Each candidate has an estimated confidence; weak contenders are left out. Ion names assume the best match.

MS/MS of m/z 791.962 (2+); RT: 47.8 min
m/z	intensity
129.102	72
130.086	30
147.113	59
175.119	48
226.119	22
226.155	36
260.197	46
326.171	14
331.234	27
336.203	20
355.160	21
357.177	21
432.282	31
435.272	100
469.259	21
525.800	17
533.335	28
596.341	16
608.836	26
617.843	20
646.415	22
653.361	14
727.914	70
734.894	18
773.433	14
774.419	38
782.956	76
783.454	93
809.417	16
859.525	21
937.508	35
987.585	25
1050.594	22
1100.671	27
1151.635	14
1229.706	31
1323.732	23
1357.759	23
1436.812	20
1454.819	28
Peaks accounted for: {"147.113": "y1+", "260.197": "y2+", "331.234": "y3+", "432.282": "y4+", "646.415": "y6+", "859.525": "y8+", "987.585": "y9+", "1100.671": "y10+", "1229.706": "y11+", "1357.759": "y12+", "1454.819": "y13+", "727.914": "y13++", "226.155": "b2+", "596.341": "b5+", "937.508": "b8+", "469.259": "b8++", "1050.594": "b9+", "525.800": "b9++", "1151.635": "b10+", "1323.732": "b12+", "1436.812": "b13+", "129.102": "y1-H2O+", "130.086": "y1-NH3+", "336.203": "b3-H2O+", "617.843": "b11-H2O++", "653.361": "b12-H2O++", "782.956": "precursor-H2O++", "783.454": "precursor-NH3++", "226.119": "int(PQ)", "355.160": "int(PQE)"}
Top hit: KPQELQNVLTTALK (99%)
Modified residues: none
Theoretical neutral mass: 1581.9090 Da
Cleavages seen: 12 of 13
Observed mass: 1581.909 Da

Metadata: In terms of species, the sample is from Maribacter sp. MAR_2009_72. Recorded for this sample: strain: MAR_2009_72 (DSM 29384); material: cells; medium: HaHa_100V with 0.3 g/L casamino acids; treatment: galactose; dose: 2 g/L; time: harvest at OD600 0.25. Proteins were cut into peptides with trypsin. Fragment spectra were generated by HCD and measured on Q Exactive HF.